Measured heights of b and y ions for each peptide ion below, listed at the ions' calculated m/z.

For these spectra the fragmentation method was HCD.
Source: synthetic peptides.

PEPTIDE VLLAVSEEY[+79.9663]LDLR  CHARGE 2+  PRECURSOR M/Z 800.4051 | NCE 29
175.119 50 y1
213.160 290 b2
288.203 170 y2
326.244 220 b3
397.281 290 b4
403.230 30 y3
496.349 80 b5
516.314 30 y4
552.734 30 y8(2+)
602.268 40 y9(2+)
637.787 10 y10(2+)
694.329 60 y11(2+)
759.344 90 y5
888.386 140 y6
1017.429 90 y7
1084.496 10 b9
1104.461 999 y8
1203.529 370 y9
1274.566 330 y10
1387.651 140 y11

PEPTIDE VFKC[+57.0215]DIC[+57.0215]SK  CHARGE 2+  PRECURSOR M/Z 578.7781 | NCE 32
147.113 70 y1
234.145 140 y2
247.144 110 b2
394.175 230 y3
455.710 749 y7(2+)
507.260 210 y4
529.244 589 y8(2+)
535.270 50 b4
622.286 190 y5
650.297 40 b5
763.381 30 b6
782.317 999 y6
910.412 689 y7
923.411 20 b7
1057.480 140 y8

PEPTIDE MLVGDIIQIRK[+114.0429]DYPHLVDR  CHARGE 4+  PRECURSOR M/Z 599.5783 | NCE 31
175.119 90 y1
245.132 470 b2
320.182 60 y5(2+)
344.200 50 b3
368.709 120 y6(2+)
389.214 30 y3
450.240 100 y7(2+)
502.298 70 y4
551.966 30 y12(3+)
589.660 110 y13(3+)
627.355 180 y14(3+)
639.357 60 y5
665.697 140 y15(3+)
684.704 969 y16(3+)
706.873 70 y10(2+)
717.727 999 y17(3+)
736.410 150 y6
755.422 100 y18(3+)
763.415 110 y11(2+)
827.445 270 y12(2+)
883.987 320 y13(2+)
899.473 60 y7
940.529 90 y14(2+)
998.042 100 y15(2+)
1026.553 360 y16(2+)
1076.087 20 y17(2+)

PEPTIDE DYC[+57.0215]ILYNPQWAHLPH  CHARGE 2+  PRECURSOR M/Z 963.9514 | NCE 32
156.077 350 y1
253.130 440 y2
279.098 110 b2
366.214 120 y3
439.128 999 b3
503.272 140 y4
550.275 50 y9(2+)
552.212 380 b4
574.310 110 y5
665.296 170 b5
760.389 60 y6
828.360 60 b6
985.500 340 y8
1099.543 200 y9
1262.607 150 y10
1375.691 90 y11

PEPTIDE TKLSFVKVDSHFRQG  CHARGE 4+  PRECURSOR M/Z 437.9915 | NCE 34
204.098 50 y2
230.150 150 b2
322.667 290 y5(2+)
343.234 30 b3
358.521 30 y9(3+)
360.199 320 y3
366.183 480 y6(2+)
391.544 40 y10(3+)
423.696 170 y7(2+)
430.266 40 b4
440.567 110 y11(3+)
469.577 170 y12(3+)
473.230 360 y8(2+)
507.267 999 y4
537.278 729 y9(2+)
549.970 30 y14(3+)
577.334 80 b5
586.812 300 y10(2+)
644.326 130 y5
660.346 190 y11(2+)
703.862 390 y12(2+)
731.358 350 y6
760.404 60 y13(2+)
846.385 529 y7
945.454 410 y8
1073.549 110 y9
1172.617 20 y10

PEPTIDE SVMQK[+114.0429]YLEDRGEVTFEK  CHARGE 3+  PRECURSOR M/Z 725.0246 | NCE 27
147.113 110 y1
187.108 370 b2
276.155 60 y2
318.148 50 b3
423.224 40 y3
446.207 20 b4
483.256 40 y8(2+)
524.271 60 y4
540.770 130 y9(2+)
605.291 130 y10(2+)
623.340 40 y5
661.833 120 y11(2+)
688.345 50 b5
743.365 450 y12(2+)
809.404 30 y7
864.434 519 y13(2+)
928.463 420 y14(2+)
949.459 20 b15(2+)
964.492 40 b7
993.983 999 y15(2+)
1013.981 20 b16(2+)
1093.535 20 b8

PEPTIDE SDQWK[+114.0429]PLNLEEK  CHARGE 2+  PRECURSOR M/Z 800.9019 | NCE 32
147.113 50 y1
203.066 70 b2
276.155 70 y2
331.125 230 b3
405.198 30 y3
517.204 110 b4
518.282 40 y4
632.325 100 y5
635.843 40 y9(2+)
745.409 40 y6
759.342 70 b5
842.462 999 y7
1084.600 270 y8
1270.679 60 y9

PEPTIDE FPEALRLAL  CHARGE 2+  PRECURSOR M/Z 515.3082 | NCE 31
132.102 40 y1
203.139 20 y2
245.128 80 b2
374.171 30 b3
414.242 20 b7(2+)
441.774 999 y8(2+)
449.761 20 b8(2+)
472.324 40 y4
585.408 110 y5
656.445 410 y6
785.488 649 y7
882.541 240 y8
898.515 20 b8

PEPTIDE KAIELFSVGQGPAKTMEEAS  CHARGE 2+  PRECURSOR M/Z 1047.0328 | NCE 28
177.087 40 y2
200.139 140 b2
306.130 40 y3
313.223 370 b3
435.172 50 y4
442.266 380 b4
555.350 619 b5
566.213 50 y5
667.260 60 y6
702.419 609 b6
713.906 60 b14(2+)
764.430 210 b15(2+)
789.451 300 b7
795.355 230 y7
829.950 170 b16(2+)
888.519 819 b8
894.472 440 b17(2+)
945.540 210 b9
958.993 569 b18(2+)
963.445 200 y9
994.512 999 b19(2+)
1020.467 480 y10
1073.599 350 b10
1130.620 160 b11
1205.547 539 y12
1298.710 100 b13
1304.615 140 y13
1391.647 150 y14
1426.805 80 b14